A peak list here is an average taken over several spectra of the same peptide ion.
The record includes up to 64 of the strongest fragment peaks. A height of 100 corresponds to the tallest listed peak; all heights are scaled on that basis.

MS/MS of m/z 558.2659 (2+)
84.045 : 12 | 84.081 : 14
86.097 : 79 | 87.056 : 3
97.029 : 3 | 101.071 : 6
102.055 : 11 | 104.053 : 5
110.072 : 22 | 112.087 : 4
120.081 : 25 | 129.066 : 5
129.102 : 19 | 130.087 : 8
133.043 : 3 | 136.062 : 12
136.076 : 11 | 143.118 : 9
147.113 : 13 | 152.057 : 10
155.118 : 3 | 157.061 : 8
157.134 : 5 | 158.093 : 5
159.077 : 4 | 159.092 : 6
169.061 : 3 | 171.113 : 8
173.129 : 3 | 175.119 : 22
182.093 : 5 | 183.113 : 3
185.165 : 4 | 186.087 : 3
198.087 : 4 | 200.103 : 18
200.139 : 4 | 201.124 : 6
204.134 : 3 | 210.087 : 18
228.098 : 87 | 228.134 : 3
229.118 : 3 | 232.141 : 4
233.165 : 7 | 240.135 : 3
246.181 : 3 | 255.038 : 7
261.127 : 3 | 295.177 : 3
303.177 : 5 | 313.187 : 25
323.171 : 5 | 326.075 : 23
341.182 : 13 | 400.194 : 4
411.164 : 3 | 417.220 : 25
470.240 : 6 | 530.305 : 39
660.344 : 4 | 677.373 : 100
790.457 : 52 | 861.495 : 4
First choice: SS[+79.9663]AIFINAGR (70%); alternatively S[+79.9663]SAIFINAGR (30%)
Localization is not certain.
Protein's organism: Escherichia coli
Identified fragments, taking the likeliest candidate:
84.045 : 12 unknown | 84.081 : 14 unknown
86.097 : 79 L/I immonium | 87.056 : 3 N immonium
97.029 : 3 unknown | 101.071 : 6 int AG-CO
102.055 : 11 unknown | 104.053 : 5 unknown
110.072 : 22 unknown | 112.087 : 4 R-NH3 immonium
120.081 : 25 F immonium | 129.066 : 5 int AG
129.102 : 19 unknown | 130.087 : 8 unknown
133.043 : 3 unknown | 136.062 : 12 unknown
136.076 : 11 unknown | 143.118 : 9 unknown
147.113 : 13 unknown | 152.057 : 10 unknown
155.118 : 3 unknown | 157.061 : 8 b2-H3PO4
157.134 : 5 unknown | 158.093 : 5 y1-NH3
159.077 : 4 unknown | 159.092 : 6 unknown
169.061 : 3 unknown | 171.113 : 8 unknown
173.129 : 3 unknown | 175.119 : 22 y1
182.093 : 5 unknown | 183.113 : 3 unknown
185.165 : 4 unknown | 186.087 : 3 int NA
198.087 : 4 unknown | 200.103 : 18 unknown
200.139 : 4 int IN-CO | 201.124 : 6 unknown
204.134 : 3 unknown | 210.087 : 18 unknown
228.098 : 87 b3-H3PO4 | 228.134 : 3 int IN
229.118 : 3 unknown | 232.141 : 4 y2
233.165 : 7 unknown | 240.135 : 3 unknown
246.181 : 3 unknown | 255.038 : 7 b2
261.127 : 3 unknown | 295.177 : 3 unknown
303.177 : 5 y3 | 313.187 : 25 unknown
323.171 : 5 unknown | 326.075 : 23 b3
341.182 : 13 b4-H3PO4 | 400.194 : 4 y4-NH3
411.164 : 3 unknown | 417.220 : 25 y4
470.240 : 6 unknown | 530.305 : 39 y5
660.344 : 4 y6-NH3 | 677.373 : 100 y6
790.457 : 52 y7 | 861.495 : 4 y8

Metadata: The sample analysed here came from Escherichia coli. Fragmentation used: HCD.